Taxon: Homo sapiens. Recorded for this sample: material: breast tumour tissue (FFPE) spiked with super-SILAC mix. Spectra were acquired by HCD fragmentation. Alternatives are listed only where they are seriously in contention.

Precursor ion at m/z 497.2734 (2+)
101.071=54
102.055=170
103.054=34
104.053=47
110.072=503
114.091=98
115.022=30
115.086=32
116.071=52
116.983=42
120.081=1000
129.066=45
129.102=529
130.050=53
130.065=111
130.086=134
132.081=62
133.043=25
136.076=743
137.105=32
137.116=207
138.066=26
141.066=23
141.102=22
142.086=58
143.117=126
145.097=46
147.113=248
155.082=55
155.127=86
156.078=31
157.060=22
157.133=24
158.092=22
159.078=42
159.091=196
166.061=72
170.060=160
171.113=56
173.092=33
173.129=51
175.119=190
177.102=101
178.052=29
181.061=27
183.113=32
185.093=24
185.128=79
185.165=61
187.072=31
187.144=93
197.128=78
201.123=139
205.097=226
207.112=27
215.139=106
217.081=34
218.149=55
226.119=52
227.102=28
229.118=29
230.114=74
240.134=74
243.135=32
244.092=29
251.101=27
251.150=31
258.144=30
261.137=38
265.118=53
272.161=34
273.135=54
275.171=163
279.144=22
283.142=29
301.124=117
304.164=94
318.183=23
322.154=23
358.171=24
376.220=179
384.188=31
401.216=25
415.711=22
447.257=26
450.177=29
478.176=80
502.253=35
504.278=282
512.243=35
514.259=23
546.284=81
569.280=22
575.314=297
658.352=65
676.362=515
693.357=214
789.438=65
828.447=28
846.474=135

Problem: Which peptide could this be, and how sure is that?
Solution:
1. FGITAGATGAK [99%]

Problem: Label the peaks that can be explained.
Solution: Imm-F = 120.08, y1-H2O = 129.10, y1-NH3 = 130.09, y1 = 147.11, a2 = 177.10, y2-NH3 = 201.12, b2 = 205.10, y2 = 218.15, int TAG = 230.11, y3-NH3 = 258.14, int GIT = 272.16, y3 = 275.17, b3 = 318.18, y4 = 376.22, b4-H2O = 401.22, y5 = 447.26, y6 = 504.28, y7 = 575.31, y8-H2O = 658.35, y8 = 676.36, y9 = 789.44, y10 = 846.47

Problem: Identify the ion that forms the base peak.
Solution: That's Imm-F at m/z 120.081, in other words the immonium ion of phenylalanine.

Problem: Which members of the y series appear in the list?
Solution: y1, y2, y3, y4, y5, y6, y7, y8, y9 and y10.

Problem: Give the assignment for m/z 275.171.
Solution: For m/z 275.171, the assignment is y3: the last 3 residues (GAK), charge 1+.

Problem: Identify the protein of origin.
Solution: Epithelial splicing regulatory protein 1 (ESRP1, Q6NXG1), residues 12 to 22.